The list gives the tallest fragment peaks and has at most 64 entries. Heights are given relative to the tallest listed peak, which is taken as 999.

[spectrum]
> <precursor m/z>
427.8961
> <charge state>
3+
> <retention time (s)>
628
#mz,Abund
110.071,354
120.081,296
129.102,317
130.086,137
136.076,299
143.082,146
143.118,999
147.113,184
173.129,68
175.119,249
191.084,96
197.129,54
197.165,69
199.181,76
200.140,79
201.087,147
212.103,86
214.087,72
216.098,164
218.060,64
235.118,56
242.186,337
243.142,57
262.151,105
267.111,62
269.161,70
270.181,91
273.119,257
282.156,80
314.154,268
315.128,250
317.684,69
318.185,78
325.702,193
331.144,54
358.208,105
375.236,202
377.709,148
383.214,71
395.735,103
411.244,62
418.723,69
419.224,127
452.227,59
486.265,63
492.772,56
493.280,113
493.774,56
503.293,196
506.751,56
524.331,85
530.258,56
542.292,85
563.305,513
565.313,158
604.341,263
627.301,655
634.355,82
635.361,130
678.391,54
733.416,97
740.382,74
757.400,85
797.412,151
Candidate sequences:
* [+57.0215]-IVSQGIPM[+15.9949]HAR	0.70
Neutral mass: 1280.666 Da
Marked peaks: 175.119 is y1 | 383.214 is y3 | 627.301 is y5 | 314.154 is y5²⁺ | 740.382 is y6 | 797.412 is y7 | 506.751 is y9²⁺ | 270.181 is b2 | 542.292 is b5 | 563.305 is y5-CH4SO | 282.156 is y5-CH4SO²⁺ | 143.118 is a1 | 242.186 is a2 | 273.119 is int(SQG) | 110.071 is immonium H

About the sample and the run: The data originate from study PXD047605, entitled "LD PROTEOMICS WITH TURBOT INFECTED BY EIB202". Sample species: Scophthalmus maximus. Conditions of this sample: material: liver lipid droplets; time: 48 hours post-injection; treatment: PBS injection (control). Proteolytic enzyme: trypsin. Note that the data were acquired on Q Exactive HF with HCD fragmentation.